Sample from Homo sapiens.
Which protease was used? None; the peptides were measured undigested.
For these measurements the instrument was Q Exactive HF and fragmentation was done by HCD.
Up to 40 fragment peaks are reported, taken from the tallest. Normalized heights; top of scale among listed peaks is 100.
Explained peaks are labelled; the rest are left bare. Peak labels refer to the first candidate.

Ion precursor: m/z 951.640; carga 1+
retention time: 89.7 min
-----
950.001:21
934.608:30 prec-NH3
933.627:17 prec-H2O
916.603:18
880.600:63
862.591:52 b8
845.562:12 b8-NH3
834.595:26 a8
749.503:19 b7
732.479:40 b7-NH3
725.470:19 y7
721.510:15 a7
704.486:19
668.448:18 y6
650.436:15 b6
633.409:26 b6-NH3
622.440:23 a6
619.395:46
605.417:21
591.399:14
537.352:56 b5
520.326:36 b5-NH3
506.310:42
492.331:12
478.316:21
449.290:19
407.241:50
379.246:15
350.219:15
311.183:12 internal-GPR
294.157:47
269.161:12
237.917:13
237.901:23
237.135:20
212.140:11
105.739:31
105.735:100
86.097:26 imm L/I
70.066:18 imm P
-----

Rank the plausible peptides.
LLGPRLVLA 99%

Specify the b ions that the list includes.
b5, b6, b7 and b8.